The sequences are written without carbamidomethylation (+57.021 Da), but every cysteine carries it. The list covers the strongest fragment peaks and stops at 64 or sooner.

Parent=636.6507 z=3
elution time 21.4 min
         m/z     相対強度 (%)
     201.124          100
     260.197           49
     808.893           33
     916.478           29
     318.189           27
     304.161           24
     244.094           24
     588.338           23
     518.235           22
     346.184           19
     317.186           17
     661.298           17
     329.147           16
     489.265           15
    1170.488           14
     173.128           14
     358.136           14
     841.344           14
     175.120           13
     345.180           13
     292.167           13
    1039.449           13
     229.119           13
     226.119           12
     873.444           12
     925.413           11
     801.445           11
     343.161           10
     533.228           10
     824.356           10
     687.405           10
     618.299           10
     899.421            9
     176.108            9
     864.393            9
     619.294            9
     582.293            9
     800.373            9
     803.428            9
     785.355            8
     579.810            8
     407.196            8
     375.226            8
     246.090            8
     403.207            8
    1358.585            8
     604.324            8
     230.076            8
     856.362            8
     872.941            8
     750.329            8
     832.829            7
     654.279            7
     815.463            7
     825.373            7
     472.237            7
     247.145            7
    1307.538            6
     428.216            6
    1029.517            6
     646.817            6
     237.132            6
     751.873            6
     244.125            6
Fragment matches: 260.197 -> y2 +IK; 375.226 -> y3 +D; 489.265 -> y4 +N; 588.338 -> y5 +V; 687.405 -> y6 +V; 801.445 -> y7 +N; 916.478 -> y8 +D; 579.810 -> y10^2 +NK; 808.893 -> y14^2; 872.941 -> y15^2 +K; 582.293 -> y15^3; 292.167 -> b2 +YK; 407.196 -> b3 +D; 750.329 -> b6 +DLD; 472.237 -> y4-NH3; 800.373 -> y14-NH3^2; 329.147 -> int(DNV); 428.216 -> int(DNVV); 873.444 -> y15^2 M+1
Interpretation: YKDDLDNKDNVVNDIK
Confidence in the match: 99%
Chemical formula: C81H130N22O31; Precursor mass error: +1.6 ppm; Cleavages seen: 11 of 15; Measured neutral mass: 1906.930 Da; Order not fixed by the main ion series: D4-D6, N7-K8, I15-K16
Probably co-isolated: DINMEHMNTYQNDER [z=3] - 175.120 -> y1; 229.119 -> b2; 304.161 -> y2; 343.161 -> b3; 824.356 -> y6; 1039.449 -> y8; 1170.488 -> y9; 1307.538 -> y10

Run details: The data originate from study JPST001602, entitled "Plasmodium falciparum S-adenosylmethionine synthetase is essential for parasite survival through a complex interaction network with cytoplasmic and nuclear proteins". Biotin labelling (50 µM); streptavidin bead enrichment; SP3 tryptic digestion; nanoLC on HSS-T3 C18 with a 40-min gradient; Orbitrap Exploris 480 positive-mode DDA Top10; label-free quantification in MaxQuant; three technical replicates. Recorded for this sample: organism: Plasmodium falciparum; strain: NF54; extract: streptavidin pull-down of biotinylated proteins; method: nanoLC-MS/MS Orbitrap Exploris 480 DDA positive mode. Proteolysis was carried out with trypsin. The technique used to fragment the peptides was HCD.